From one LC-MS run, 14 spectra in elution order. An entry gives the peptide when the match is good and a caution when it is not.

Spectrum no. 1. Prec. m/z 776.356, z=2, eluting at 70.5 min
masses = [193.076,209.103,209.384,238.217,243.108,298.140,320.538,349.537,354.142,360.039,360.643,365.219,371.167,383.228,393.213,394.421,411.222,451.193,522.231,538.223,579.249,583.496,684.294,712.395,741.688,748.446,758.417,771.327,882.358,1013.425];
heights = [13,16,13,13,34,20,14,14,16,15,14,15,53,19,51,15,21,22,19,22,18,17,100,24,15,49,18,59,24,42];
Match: [-17.0265]-QVSLQNQSPSEHAGS
Probability: 90%
Competing matches: none found
Fragment ions: 371.17 (y4+), 684.29 (y7+ +PSE), 771.33 (y8+ +S), 1013.43 (y10+ +NQ), 298.14 (b3+ +[-17.0265]-QVS), 411.22 (b4+ +L), 882.36 (y9-NH3+), 393.21 (b4-H2O+), 383.23 (a4+), 209.10 (internal-HA), 243.11 (internal-QN), 354.14 (internal-SEH), 451.19 (internal-PSEH), 522.23 (internal-PSEHA), 579.25 (internal-PSEHAG)

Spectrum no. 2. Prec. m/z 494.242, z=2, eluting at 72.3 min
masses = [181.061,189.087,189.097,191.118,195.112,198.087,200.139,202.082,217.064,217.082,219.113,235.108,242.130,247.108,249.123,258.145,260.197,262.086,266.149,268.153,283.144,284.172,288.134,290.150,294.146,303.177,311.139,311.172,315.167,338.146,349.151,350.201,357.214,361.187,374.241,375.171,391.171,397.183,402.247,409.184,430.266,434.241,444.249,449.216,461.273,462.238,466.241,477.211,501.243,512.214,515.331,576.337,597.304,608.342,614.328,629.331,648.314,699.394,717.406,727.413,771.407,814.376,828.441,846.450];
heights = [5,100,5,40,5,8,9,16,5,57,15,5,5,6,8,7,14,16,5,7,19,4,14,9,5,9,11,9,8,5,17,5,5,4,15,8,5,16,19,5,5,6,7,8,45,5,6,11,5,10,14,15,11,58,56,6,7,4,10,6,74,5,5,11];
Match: SEYFSNIK
Probability: 99%
Competing matches: none found
Fragment ions: 260.20 (y2+ +IK), 374.24 (y3+ +N), 461.27 (y4+ +S), 608.34 (y5+ +F), 771.41 (y6+ +Y), 217.08 (b2+ +SE), 357.21 (y3-NH3+), 444.25 (y4-NH3+), 189.09 (a2+), 202.08 (internal-SN), 235.11 (internal-FS), 283.14 (internal-YF-CO), 311.14 (internal-YF), 315.17 (internal-SNI), 349.15 (internal-FSN), 462.24 (internal-FSNI), 512.21 (internal-YFSN)

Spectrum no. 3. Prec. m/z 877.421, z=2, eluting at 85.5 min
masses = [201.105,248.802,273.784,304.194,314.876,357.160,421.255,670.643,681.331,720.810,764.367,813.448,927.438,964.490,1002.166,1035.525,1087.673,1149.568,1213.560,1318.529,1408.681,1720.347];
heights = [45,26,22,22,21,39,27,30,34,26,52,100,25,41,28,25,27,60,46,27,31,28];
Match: LAPMQNATVM[+15.9949]AYNASR
Probability: 60%
Competing matches: something unlisted (confidence 40%)
Fragment ions: 681.33 (y6+), 927.44 (y8+ +VM[+15.9949]), 1213.56 (y11+ +NAT), 764.37 (y7-CH4SO+), 964.49 (y9-CH4SO+), 1035.53 (y10-CH4SO+), 1149.57 (y11-CH4SO+)

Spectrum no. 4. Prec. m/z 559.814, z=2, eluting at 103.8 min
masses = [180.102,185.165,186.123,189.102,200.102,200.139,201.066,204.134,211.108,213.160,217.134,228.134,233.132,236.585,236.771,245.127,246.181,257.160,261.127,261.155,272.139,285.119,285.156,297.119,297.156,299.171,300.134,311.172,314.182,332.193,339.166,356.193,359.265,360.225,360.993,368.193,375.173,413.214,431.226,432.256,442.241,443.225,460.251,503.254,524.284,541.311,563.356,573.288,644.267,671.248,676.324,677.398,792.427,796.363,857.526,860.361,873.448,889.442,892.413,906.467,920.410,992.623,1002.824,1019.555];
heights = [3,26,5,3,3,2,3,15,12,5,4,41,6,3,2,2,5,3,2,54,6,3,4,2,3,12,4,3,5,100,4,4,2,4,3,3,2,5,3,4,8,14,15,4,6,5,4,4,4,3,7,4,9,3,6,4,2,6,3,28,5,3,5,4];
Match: VLNDNFGIVK
Probability: 99%
Competing matches: none found
Fragment ions: 246.18 (y2+ +VK), 359.27 (y3+ +I), 563.36 (y5+ +FG), 677.40 (y6+ +N), 792.43 (y7+ +D), 906.47 (y8+ +N), 1019.56 (y9+ +L), 213.16 (b2+ +VL), 873.45 (b8+), 889.44 (y8-NH3+), 185.17 (a2+)

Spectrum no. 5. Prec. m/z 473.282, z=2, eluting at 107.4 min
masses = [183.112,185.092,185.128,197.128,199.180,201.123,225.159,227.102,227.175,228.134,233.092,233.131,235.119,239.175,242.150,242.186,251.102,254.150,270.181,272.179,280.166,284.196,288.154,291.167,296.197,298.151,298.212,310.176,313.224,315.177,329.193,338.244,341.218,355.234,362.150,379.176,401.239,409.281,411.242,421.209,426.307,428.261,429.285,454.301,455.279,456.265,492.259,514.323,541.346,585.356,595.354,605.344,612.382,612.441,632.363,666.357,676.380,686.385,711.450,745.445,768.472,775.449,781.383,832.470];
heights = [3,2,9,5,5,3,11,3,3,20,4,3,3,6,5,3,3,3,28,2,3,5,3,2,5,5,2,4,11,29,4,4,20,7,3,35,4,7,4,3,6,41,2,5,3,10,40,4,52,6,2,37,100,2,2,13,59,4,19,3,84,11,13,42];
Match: IGVALLGM[+15.9949]R
Probability: 99%
Competing matches: none found
Fragment ions: 379.18 (y3+ +GM[+15.9949]R), 492.26 (y4+ +L), 605.34 (y5+ +L), 676.38 (y6+ +A), 775.45 (y7+ +V), 832.47 (y8+ +G), 270.18 (b3+ +IGV), 341.22 (b4+ +A), 454.30 (b5+ +L), 315.18 (y3-CH4SO+), 362.15 (y3-NH3+), 428.26 (y4-CH4SO+), 541.35 (y5-CH4SO+), 612.38 (y6-CH4SO+), 711.45 (y7-CH4SO+), 768.47 (y8-CH4SO+), 242.19 (a3+), 313.22 (a4+), 426.31 (a5+), 228.13 (internal-GVA), 284.20 (internal-VAL), 298.21 (internal-ALL), 355.23 (internal-ALLG)

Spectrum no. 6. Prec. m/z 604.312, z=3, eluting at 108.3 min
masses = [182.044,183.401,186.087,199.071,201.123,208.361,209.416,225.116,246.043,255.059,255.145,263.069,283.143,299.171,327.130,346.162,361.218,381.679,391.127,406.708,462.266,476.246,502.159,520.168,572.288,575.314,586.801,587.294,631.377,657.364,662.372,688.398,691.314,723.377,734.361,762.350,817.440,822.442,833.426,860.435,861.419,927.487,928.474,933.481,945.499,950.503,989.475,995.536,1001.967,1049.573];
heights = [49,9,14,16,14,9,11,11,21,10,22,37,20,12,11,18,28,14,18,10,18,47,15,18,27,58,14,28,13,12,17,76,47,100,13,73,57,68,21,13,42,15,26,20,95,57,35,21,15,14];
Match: QRYNEAVQVFNSSIR
Probability: 90%
Competing matches: none found
Fragment ions: 462.27 (y4+), 723.38 (y6+ +FN), 822.44 (y7+ +V), 950.50 (y8+ +Q), 1049.57 (y9+ +V), 691.31 (b5+), 346.16 (b5++), 762.35 (b6+ +A), 381.68 (b6++), 861.42 (b7+ +V), 989.48 (b8+ +Q), 933.48 (y8-NH3+), 833.43 (y14-NH3++), 299.17 (internal-AVQ)
Further peaks fit a co-eluting peptide: DM[+15.9949]QELVDSVR (2+), giving 263.07 (b2+), 361.22 (y3+), 391.13 (b3+), 476.25 (y4+), 520.17 (b4+), 575.31 (y5+), 688.40 (y6+), 817.44 (y7+), 945.50 (y8+)

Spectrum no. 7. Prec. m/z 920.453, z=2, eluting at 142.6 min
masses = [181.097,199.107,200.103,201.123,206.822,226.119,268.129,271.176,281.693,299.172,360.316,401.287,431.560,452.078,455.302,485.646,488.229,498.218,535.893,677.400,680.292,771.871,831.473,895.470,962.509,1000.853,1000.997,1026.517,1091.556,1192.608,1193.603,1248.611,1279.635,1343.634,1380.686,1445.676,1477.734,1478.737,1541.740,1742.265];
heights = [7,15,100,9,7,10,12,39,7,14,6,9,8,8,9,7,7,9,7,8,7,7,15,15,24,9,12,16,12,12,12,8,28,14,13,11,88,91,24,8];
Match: AGAVPTSTEMAM[+15.9949]FELLR
Probability: 90%
Competing matches: none found
Fragment ions: 401.29 (y3+ +LLR), 677.40 (y5+ +FE), 895.47 (y7+ +AM[+15.9949]), 1026.52 (y8+ +M), 1343.63 (y11+ +STE), 1541.74 (y13+ +PT), 200.10 (b3+ +AGA), 299.17 (b4+ +V), 271.18 (y2-NH3+), 831.47 (y7-CH4SO+), 962.51 (y8-CH4SO+), 1091.56 (y9-CH4SO+), 1192.61 (y10-CH4SO+), 1279.64 (y11-CH4SO+), 1380.69 (y12-CH4SO+), 1477.73 (y13-CH4SO+), 1193.60 (y10-CH4SO+ isotope), 1478.74 (y13-CH4SO+ isotope)

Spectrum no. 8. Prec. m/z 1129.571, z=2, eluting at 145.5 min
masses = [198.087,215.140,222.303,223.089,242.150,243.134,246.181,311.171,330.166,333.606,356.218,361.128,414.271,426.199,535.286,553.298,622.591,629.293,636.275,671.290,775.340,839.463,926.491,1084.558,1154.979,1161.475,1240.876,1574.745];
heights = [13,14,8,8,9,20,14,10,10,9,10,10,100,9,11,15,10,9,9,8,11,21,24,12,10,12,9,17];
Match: ELLQSIFDNNGTSPDNVPAVK
Probability: 90%
Competing matches: none found
Fragment ions: 246.18 (y2+ +VK), 414.27 (y4+ +PA), 839.46 (y8+), 926.49 (y9+ +S), 1084.56 (y11+ +GT), 1574.75 (y15+), 243.13 (b2+ +EL), 356.22 (b3+ +L), 553.30 (b5-H2O+), 215.14 (a2+), 242.15 (internal-LQ), 311.17 (internal-NVP), 426.20 (internal-PDNV)

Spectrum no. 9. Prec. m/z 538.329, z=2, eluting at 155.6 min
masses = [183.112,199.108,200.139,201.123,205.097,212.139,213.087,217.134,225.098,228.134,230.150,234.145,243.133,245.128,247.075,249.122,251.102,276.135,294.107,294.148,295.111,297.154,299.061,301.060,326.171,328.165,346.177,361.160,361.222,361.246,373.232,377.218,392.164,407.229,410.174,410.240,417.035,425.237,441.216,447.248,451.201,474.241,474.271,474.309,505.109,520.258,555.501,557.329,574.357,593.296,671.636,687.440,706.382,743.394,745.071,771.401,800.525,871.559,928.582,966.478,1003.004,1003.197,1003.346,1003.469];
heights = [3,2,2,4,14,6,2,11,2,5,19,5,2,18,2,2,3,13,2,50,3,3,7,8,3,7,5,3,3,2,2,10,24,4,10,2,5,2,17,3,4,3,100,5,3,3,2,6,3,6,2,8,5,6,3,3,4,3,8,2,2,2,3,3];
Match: FGALIQSVLK
Probability: 90%
Competing matches: none found
Fragment ions: 574.36 (y5+), 687.44 (y6+ +I), 800.53 (y7+ +L), 871.56 (y8+ +A), 928.58 (y9+ +G), 205.10 (b2+ +FG), 276.14 (b3+ +A), 557.33 (y5-NH3+)

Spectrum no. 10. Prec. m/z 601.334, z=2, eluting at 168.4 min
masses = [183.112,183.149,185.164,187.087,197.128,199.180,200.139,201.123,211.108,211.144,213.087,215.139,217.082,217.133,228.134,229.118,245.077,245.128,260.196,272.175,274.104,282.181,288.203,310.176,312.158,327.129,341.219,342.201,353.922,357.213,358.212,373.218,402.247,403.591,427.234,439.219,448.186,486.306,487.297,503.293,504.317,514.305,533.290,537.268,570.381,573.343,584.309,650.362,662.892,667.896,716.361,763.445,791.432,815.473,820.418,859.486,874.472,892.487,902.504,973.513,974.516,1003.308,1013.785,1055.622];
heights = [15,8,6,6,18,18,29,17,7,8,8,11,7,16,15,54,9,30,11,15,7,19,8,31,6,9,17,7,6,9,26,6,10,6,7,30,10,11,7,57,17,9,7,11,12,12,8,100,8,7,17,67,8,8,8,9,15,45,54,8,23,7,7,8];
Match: [-17.0265]-QVVELFTNIR
Probability: 99%
Competing matches: none found
Fragment ions: 288.20 (y2+ +IR), 402.25 (y3+ +N), 503.29 (y4+ +T), 650.36 (y5+ +F), 763.45 (y6+ +L), 892.49 (y7+ +E), 211.11 (b2+ +[-17.0265]-QV), 310.18 (b3+ +V), 439.22 (b4+ +E), 373.22 (y6-H2O++), 874.47 (y7-H2O+), 183.11 (a2+), 282.18 (a3+), 200.14 (internal-NI-CO), 201.12 (internal-VE-CO), 228.13 (internal-NI), 229.12 (internal-VE), 342.20 (internal-VEL)

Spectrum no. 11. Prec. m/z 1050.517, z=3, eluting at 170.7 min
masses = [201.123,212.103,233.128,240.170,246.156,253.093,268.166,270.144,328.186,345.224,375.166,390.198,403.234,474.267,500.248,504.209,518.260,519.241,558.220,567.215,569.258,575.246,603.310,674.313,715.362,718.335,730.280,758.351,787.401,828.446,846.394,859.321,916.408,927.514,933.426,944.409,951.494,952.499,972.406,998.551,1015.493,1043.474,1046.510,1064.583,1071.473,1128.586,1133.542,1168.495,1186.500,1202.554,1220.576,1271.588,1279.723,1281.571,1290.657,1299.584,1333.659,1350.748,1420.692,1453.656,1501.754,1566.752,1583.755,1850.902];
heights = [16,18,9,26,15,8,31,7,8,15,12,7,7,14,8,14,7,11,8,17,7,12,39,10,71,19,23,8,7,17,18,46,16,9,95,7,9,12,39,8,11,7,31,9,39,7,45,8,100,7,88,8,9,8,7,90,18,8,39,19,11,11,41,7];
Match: TATMELESALIVEPYPNYEAVIPVENEK
Probability: 90%
Competing matches: none found
Fragment ions: 390.20 (y3+ +NEK), 519.24 (y4+ +E), 715.36 (y6+ +PV), 828.45 (y7+ +I), 927.51 (y8+ +V), 998.55 (y9+ +A), 1290.66 (y11+ +YE), 1501.75 (y13+ +PN), 916.41 (b9-H2O+)
Further peaks fit a co-eluting peptide: HDGQEYELVDLPGIYSLSSLSQDEEVAR (3+), giving 246.16 (y2+), 253.09 (b2+), 345.22 (y3+), 474.27 (y4+), 567.22 (b5+), 603.31 (y5+), 718.34 (y6+), 730.28 (b6+), 846.39 (y7+), 859.32 (b7+), 933.43 (y8+), 972.41 (b8+), 1046.51 (y9+), 1071.47 (b9+), 1133.54 (y10+), 1186.50 (b10+), 1220.58 (y11+), 1299.58 (b11+), 1333.66 (y12+), 1420.69 (y13+), 1453.66 (b13+), 1566.75 (b14+), 1583.76 (y14+), 1850.90 (y17+)

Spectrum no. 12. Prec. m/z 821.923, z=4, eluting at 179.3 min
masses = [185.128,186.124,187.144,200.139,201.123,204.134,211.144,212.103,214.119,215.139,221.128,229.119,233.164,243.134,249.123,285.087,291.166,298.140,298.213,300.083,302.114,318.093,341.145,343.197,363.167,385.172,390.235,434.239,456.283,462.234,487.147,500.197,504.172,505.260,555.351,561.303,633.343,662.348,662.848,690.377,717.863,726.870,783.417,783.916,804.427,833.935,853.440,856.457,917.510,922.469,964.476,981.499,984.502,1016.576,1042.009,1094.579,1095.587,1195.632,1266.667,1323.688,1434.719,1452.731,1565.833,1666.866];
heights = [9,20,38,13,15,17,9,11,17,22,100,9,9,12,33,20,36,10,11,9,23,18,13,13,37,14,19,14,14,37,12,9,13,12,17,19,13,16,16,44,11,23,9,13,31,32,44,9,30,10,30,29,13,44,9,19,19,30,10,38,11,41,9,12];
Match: TFNVVKDLVWDSDVTIEGATLQYGKDVSGK
Probability: 99%
Competing matches: none found
Fragment ions: 204.13 (y2+ +GK), 291.17 (y3+ +S), 390.24 (y4+ +V), 505.26 (y5+ +D), 690.38 (y7+ +GK), 853.44 (y8+ +Y), 981.50 (y9+ +Q), 1094.58 (y10+ +L), 1195.63 (y11+ +T), 1266.67 (y12+ +A), 1323.69 (y13+ +G), 662.35 (y13++), 1452.73 (y14+ +E), 726.87 (y14++), 783.42 (y15++ +I), 1666.87 (y16+ +T), 833.94 (y16++), 984.50 (y19++ +SDV), 1042.01 (y20++ +D), 249.12 (b2+ +TF), 363.17 (b3+ +N), 462.23 (b4+ +V), 561.30 (b5+ +V), 804.43 (b7+ +KD), 917.51 (b8+ +L), 1016.58 (b9+ +V), 186.12 (y2-H2O+), 964.48 (y9-NH3+), 1434.72 (y14-H2O+), 717.86 (y14-H2O++), 221.13 (a2+), 434.24 (a4+), 187.14 (internal-TI-CO), 201.12 (internal-VT), 214.12 (internal-NV), 215.14 (internal-TI), 229.12 (internal-DL), 243.13 (internal-IE), 300.08 (internal-DSD-H2O), 302.11 (internal-WD), 318.09 (internal-DSD), 343.20 (internal-VKD), 456.28 (internal-VKDL), 504.17 (internal-WDSD), 662.85 (y13++ isotope), 783.92 (y15++ isotope), 1095.59 (y10+ isotope)

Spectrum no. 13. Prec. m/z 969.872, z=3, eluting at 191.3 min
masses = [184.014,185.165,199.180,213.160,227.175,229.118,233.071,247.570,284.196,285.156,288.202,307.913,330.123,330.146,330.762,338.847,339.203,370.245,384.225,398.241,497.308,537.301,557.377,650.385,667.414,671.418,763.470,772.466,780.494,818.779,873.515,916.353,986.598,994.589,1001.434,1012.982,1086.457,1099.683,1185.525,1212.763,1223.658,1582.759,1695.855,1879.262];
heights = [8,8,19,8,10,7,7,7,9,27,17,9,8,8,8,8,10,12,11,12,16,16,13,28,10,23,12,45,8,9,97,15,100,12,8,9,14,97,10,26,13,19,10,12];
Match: IGNLVGLLDVNDEDDLIIITTNGIVIR
Probability: 99%
Competing matches: none found
Fragment ions: 288.20 (y2+ +IR), 557.38 (y5+ +GIV), 671.42 (y6+ +N), 772.47 (y7+ +T), 873.52 (y8+ +T), 986.60 (y9+ +I), 1099.68 (y10+ +I), 1212.76 (y11+ +I), 285.16 (b3+ +IGN), 398.24 (b4+ +L), 497.31 (b5+ +V), 667.41 (b7+ +GL), 780.49 (b8+ +L), 994.59 (b10+ +DV), 1223.66 (b12+ +ND), 1582.76 (b15+ +EDD), 1695.86 (b16+ +L), 370.25 (y3-NH3+), 537.30 (b6-NH3+), 650.39 (b7-NH3+), 763.47 (b8-NH3+), 185.17 (internal-LV-CO), 199.18 (internal-LL-CO), 213.16 (internal-LV), 227.18 (internal-LL), 229.12 (internal-LD), 284.20 (internal-GLL), 384.23 (internal-GNLV)

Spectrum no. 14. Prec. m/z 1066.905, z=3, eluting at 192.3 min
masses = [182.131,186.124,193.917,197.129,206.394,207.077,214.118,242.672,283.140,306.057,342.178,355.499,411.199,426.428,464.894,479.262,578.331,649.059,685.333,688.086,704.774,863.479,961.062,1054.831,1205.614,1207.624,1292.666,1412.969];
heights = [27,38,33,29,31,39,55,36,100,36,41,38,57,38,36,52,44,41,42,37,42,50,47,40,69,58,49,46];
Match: NVQPGQYVTPGQQLIAIVGSGDLWVVANFK
Probability: 60%
Competing matches: something unlisted (confidence 40%)
Fragment ions: 479.26 (y4+), 578.33 (y5+ +V), 863.48 (y7+ +WV), 1292.67 (y12+), 214.12 (b2+ +NV), 342.18 (b3+ +Q), 186.12 (a2+), 283.14 (internal-QPG), 411.20 (internal-QPGQ)

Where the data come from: Origin (species): Chlorobaculum tepidum TLS. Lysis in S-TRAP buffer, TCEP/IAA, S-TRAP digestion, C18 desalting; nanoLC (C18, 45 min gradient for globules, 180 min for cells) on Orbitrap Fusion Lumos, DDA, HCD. The sample: material: whole cell lysate; time: 20 hours post incubation. The digesting enzyme was trypsin. The spectra were recorded with HCD fragmentation.